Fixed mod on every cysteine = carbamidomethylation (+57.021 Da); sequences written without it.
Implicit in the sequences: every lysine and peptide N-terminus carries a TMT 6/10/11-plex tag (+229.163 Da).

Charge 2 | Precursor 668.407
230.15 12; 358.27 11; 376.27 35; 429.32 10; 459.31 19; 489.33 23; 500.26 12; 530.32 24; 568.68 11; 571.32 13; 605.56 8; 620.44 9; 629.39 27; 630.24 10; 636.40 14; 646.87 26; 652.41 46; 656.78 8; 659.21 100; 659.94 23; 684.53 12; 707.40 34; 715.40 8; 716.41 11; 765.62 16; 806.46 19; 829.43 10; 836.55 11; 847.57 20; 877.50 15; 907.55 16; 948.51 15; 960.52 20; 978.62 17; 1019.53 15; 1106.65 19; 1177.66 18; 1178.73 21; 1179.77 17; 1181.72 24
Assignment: SAAAVSMLK
Conf.: 0.99
Molecular formula: C53[13C]8H108N12[15N]2O16S
Intensity explained: 54%
Bond coverage: 8 of 8
Protein's organism: Homo sapiens
Neutral mass: 1334.799 Da
Peptide ends: one end was not made by the enzyme
Peaks accounted for: 358.27 (y(1)-H2O), 376.27 (y(1)), 459.31 (b(3)), 489.33 (y(2)), 530.32 (b(4)), 620.44 (y(3)), 629.39 (b(5)), 630.24 (b(5) M+1), 659.21 (prec-H2O^2+), 707.40 (y(4)), 716.41 (b(6)), 806.46 (y(5)), 829.43 (b(7)-H2O), 847.57 (b(7)), 877.50 (y(6)), 948.51 (y(7)), 960.52 (b(8)), 1019.53 (y(8))

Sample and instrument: Source species: Homo sapiens. Sample conditions: fraction: 18. The digestion used trypsin. The spectra come from Orbitrap Fusion Lumos, and fragmentation was by CID. Fragments were measured at unit resolution, so match them within 0.5 m/z.